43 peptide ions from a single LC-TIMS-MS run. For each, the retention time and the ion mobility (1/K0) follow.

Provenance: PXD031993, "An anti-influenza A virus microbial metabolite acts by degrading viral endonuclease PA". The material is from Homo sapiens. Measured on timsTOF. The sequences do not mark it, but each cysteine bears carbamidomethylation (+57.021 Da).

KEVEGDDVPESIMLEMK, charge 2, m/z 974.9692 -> 1/K0 1.153, RT 54.6 min
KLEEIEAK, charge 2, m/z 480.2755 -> 1/K0 0.847, RT 9.3 min
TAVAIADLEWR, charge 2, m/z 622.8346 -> 1/K0 0.935, RT 59.1 min
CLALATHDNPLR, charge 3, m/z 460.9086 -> 1/K0 0.790, RT 31.0 min
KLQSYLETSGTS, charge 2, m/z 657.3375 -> 1/K0 0.968, RT 25.7 min
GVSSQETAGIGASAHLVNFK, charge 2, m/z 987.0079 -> 1/K0 1.254, RT 42.2 min
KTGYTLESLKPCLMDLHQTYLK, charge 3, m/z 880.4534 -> 1/K0 1.001, RT 55.8 min
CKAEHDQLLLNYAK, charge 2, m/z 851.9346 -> 1/K0 1.100, RT 26.2 min
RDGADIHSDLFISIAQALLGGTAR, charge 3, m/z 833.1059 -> 1/K0 0.940, RT 89.5 min
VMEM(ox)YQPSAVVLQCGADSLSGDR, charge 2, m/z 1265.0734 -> 1/K0 1.320, RT 57.3 min
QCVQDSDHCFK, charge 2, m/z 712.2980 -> 1/K0 0.989, RT 8.2 min
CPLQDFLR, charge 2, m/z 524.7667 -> 1/K0 0.875, RT 52.0 min
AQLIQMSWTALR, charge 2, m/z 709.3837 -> 1/K0 1.004, RT 68.2 min
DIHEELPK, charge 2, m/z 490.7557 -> 1/K0 0.887, RT 17.2 min
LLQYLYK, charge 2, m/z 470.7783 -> 1/K0 0.813, RT 41.2 min
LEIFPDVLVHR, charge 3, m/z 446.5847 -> 1/K0 0.791, RT 65.6 min
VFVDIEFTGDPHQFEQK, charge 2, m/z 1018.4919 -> 1/K0 1.261, RT 59.1 min
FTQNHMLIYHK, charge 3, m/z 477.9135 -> 1/K0 0.779, RT 18.8 min
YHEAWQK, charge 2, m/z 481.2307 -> 1/K0 0.821, RT 8.6 min
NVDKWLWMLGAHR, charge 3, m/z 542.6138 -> 1/K0 0.820, RT 61.9 min
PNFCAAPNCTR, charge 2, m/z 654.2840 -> 1/K0 0.932, RT 17.1 min
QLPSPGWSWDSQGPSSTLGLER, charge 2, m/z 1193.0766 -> 1/K0 1.273, RT 69.2 min
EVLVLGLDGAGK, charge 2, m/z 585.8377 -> 1/K0 0.929, RT 53.1 min
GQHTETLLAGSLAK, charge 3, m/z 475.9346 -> 1/K0 0.796, RT 29.0 min
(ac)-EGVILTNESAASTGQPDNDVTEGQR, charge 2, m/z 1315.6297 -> 1/K0 1.329, RT 43.0 min
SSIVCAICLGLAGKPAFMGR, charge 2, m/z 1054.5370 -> 1/K0 1.303, RT 72.9 min
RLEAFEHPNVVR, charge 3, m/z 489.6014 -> 1/K0 0.847, RT 22.9 min
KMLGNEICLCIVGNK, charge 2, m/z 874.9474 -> 1/K0 1.115, RT 49.3 min
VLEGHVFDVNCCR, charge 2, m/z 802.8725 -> 1/K0 1.072, RT 31.8 min
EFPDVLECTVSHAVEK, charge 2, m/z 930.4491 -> 1/K0 1.202, RT 59.2 min
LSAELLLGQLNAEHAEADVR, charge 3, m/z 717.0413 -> 1/K0 1.000, RT 64.9 min
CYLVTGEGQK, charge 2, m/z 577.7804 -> 1/K0 0.902, RT 18.6 min
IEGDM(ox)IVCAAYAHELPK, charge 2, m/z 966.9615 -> 1/K0 1.181, RT 46.1 min
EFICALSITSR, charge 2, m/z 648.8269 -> 1/K0 0.960, RT 54.9 min
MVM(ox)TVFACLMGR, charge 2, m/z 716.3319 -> 1/K0 1.002, RT 68.6 min
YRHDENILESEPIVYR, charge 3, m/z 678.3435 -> 1/K0 0.883, RT 39.5 min
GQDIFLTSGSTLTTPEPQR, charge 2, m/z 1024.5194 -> 1/K0 1.188, RT 53.7 min
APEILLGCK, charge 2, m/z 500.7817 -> 1/K0 0.842, RT 36.3 min
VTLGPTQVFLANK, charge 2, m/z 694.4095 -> 1/K0 1.013, RT 56.1 min
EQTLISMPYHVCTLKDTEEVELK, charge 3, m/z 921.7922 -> 1/K0 1.097, RT 56.1 min
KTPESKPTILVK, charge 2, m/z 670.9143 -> 1/K0 1.009, RT 12.2 min
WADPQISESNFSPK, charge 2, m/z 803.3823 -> 1/K0 1.062, RT 43.9 min
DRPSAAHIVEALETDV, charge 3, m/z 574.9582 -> 1/K0 0.819, RT 63.9 min